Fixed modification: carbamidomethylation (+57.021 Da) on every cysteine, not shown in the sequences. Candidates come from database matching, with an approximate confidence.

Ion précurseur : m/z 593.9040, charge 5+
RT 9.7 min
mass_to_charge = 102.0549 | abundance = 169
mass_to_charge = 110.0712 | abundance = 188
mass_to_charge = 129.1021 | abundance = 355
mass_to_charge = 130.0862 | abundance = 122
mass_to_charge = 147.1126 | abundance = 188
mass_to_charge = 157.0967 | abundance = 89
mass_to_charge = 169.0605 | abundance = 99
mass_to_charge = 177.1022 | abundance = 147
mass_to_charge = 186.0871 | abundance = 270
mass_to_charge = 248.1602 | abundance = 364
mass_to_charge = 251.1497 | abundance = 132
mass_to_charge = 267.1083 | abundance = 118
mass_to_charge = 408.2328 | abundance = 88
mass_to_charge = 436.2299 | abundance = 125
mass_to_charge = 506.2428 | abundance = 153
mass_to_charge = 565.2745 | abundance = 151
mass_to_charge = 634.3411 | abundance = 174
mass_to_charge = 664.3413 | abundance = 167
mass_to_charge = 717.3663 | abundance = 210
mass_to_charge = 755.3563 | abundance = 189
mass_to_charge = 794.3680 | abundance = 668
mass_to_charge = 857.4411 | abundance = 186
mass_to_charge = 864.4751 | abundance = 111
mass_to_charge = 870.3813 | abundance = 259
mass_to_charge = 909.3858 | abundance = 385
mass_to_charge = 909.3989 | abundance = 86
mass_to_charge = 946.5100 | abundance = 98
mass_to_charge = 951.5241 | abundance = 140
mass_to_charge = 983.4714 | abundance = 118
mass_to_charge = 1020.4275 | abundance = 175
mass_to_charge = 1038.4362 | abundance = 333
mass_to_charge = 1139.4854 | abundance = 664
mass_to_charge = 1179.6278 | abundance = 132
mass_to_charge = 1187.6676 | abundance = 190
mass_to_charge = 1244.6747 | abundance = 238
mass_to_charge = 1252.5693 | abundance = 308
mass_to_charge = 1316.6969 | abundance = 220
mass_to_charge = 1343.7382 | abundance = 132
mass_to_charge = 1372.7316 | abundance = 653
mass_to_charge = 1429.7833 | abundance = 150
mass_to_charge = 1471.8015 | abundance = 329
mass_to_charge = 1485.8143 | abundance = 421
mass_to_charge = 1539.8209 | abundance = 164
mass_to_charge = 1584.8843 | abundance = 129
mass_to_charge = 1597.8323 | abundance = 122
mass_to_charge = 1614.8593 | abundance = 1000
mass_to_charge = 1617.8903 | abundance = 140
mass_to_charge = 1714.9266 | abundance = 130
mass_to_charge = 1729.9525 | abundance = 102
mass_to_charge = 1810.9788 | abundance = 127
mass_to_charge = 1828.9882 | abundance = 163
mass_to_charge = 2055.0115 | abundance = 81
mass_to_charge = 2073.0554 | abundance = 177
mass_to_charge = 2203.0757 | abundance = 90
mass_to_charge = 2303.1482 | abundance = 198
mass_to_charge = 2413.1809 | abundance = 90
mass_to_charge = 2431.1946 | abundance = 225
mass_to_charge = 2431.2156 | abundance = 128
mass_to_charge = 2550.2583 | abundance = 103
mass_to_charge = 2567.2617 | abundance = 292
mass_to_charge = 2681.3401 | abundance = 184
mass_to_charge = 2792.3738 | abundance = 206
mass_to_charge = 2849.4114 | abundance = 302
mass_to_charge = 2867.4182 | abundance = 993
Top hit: VGQLHEVLVRPDQLELTEDCKEETK
Match confidence: 0.99
Alternatives: none found
Modified residues: only the fixed ones; Monoisotopic mass: 2964.4863 Da; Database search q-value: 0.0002; Residues the ladder does not order: V1-G2, L4-H5, L8-D12
Fragment matches: y1 147.1126, y2 248.1602, y4 506.2428, y5 634.3411, y6 794.3680, y7 909.3989, y8 1038.4362, y9 1139.4854, y10 1252.5693, y18 2203.0757, y20 2431.1946, y22 2681.3401, b2 157.0967, b6 664.3413, b12 1343.7382, b13 1471.8015, b14 1584.8843, y1-NH3 130.0862, y8-H2O 1020.4275, y20-H2O 2413.1809, y21-H2O 2550.2583, y23-NH3 2792.3738, y24-NH3 2849.4114, a2 129.1021, internal GQLH 436.2299, immonium E 102.0549, immonium H 110.0712

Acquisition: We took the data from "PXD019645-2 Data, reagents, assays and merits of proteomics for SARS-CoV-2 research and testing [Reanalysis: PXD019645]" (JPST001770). Digested with trypsin. Source instrument: Orbitrap Fusion Lumos.